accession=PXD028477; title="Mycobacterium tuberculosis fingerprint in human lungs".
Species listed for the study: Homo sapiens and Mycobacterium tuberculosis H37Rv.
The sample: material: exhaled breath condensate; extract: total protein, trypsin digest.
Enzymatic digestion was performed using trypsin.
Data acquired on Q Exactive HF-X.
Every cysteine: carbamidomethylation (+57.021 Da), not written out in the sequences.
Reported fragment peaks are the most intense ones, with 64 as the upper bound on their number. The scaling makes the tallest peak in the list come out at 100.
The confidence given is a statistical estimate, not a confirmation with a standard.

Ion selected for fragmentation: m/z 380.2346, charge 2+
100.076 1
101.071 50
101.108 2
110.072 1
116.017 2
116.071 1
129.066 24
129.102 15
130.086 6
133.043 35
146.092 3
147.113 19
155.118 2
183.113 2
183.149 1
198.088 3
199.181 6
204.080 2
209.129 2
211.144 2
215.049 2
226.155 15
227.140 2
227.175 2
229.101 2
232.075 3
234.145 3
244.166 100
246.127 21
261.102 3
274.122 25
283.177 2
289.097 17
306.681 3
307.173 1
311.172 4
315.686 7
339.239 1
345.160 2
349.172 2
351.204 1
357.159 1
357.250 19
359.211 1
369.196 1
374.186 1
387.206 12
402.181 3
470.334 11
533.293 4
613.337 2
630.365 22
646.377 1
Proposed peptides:
1) LIAIDSK (prob. 75%)
2) other (prob. 25%)
Neutral mass: 758.455 Da
Explained peaks:
  147.113 y1
  234.145 y2
  349.172 y3
  533.293 y5
  646.377 y6
  227.175 b2
  129.102 y1-H2O
  130.086 y1-NH3
  199.181 a2
  101.108 K immonium